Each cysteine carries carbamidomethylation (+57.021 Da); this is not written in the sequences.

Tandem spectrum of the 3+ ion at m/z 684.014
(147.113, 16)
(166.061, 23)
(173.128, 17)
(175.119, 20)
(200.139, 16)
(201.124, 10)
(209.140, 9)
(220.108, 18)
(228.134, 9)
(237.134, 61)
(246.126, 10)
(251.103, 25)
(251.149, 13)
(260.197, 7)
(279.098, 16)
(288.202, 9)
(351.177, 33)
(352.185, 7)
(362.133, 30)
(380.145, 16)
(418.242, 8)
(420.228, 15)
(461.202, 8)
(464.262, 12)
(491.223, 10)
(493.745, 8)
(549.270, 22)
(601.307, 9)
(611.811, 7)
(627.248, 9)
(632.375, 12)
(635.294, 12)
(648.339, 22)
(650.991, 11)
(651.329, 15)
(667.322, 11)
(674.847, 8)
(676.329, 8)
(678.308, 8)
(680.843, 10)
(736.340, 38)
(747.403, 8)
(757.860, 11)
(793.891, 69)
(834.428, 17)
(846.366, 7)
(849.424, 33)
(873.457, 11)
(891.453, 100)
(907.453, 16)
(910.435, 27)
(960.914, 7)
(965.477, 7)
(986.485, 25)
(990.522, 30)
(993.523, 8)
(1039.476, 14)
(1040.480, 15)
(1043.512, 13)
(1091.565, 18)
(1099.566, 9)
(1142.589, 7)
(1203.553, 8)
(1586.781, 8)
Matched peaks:
m/z 175.12: y1
m/z 209.14: a2
m/z 237.13: b2
m/z 351.18: b3
m/z 464.26: b4
m/z 493.75: y8++
m/z 601.31: b11++
m/z 635.29: y5
m/z 650.99: y17+++
m/z 651.33: y17+++ isotope
m/z 680.84: y12++
m/z 736.34: y6
m/z 793.89: y14++
m/z 849.42: y7
m/z 907.45: y16++
m/z 986.49: y8
m/z 1099.57: y9
m/z 1586.78: y14
Possible sequences:
#1 VHNLPEGGFLHLTTQCAR - confident, 99%
Mods: only the fixed ones | Monoisotopic mass: 2049.0214 Da | Share of listed intensity explained: 36% | Cleavages seen: 11 of 17 | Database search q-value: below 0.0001 | Taxon: Nasonia vitripennis | Measured neutral mass: 2049.020 Da
Likely also present: KDKEQGCYEDFVECLK, charge 3, m/z 683.31; its peaks: y1 147.11, y2 260.20, y3 420.23, y4 549.27, y5 648.34, y7 910.44, y8 1039.48

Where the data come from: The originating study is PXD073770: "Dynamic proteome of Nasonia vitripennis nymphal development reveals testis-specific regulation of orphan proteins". Sample origin: Nasonia vitripennis. Enzyme: trypsin. The experiment used Q Exactive HF as its mass spectrometer.